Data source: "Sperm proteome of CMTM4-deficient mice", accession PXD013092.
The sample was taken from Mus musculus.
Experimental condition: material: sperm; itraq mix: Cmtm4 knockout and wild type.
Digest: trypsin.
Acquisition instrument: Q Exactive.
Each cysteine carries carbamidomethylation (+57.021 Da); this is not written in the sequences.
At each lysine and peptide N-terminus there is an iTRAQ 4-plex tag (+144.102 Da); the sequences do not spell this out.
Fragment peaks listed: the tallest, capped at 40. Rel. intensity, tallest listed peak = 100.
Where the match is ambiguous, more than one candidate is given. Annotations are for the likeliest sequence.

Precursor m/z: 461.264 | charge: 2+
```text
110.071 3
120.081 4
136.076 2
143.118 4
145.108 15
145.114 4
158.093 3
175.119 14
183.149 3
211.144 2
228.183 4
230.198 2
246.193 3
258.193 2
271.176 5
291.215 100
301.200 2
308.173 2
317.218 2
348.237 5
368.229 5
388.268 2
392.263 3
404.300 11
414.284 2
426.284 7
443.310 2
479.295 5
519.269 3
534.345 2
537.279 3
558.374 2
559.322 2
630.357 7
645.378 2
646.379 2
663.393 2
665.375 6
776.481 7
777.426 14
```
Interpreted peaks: 175.12: y1 +R | 559.32: y5 | 630.36: y6 +A | 537.28: b4 | 158.09: y1-NH3 | 271.18: y2-NH3 | 368.23: y3-NH3 | 519.27: b4-H2O | 120.08: immonium F | 145.11: whole tag
ID: FASSPLR - 0.90
Chemical formula: C39[13C]3H68N11[15N]O11 | Bonds covered: 4 of 6 | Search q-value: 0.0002 | Taxon: Mus musculus | Measured neutral mass: 920.513 Da | Order taken from the database: P5-L6